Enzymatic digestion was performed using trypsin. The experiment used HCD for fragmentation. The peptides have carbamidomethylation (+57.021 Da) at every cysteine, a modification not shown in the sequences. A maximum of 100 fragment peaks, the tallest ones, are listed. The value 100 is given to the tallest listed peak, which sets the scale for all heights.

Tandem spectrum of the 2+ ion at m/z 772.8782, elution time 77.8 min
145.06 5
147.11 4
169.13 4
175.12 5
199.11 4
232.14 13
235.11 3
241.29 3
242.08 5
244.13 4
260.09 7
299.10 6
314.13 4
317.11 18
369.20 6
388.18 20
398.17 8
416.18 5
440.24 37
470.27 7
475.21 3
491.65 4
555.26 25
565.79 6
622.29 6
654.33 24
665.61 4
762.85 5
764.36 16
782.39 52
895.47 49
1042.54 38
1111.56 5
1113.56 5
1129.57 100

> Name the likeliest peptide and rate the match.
{"GSDGVSFIQVDAHGR": 0.99}

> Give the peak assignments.
145.06 → b_2
175.12 → y_1
232.14 → y_2
235.11 → internal-SF
242.08 → b_3-H2O
244.13 → internal-GVS
260.09 → b_3
299.10 → b_4-H2O
317.11 → b_4
369.20 → y_3
388.18 → a_5
398.17 → b_5-H2O
416.18 → b_5
440.24 → y_4
555.26 → y_5
654.33 → y_6
764.36 → prec-NH3++
782.39 → y_7
895.47 → y_8
1042.54 → y_9
1111.56 → y_10-H2O
1129.57 → y_10

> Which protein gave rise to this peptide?
Penicillin-binding protein 2 (B9G79_06960, A0A1Z3N782, Bdellovibrio bacteriovorus), residues 219 to 233.

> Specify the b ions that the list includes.
b2, b3, b4 and b5.

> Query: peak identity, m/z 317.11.
mz=317.11; ion=b_4; description=the first 4 residues (GSDG), charge 1+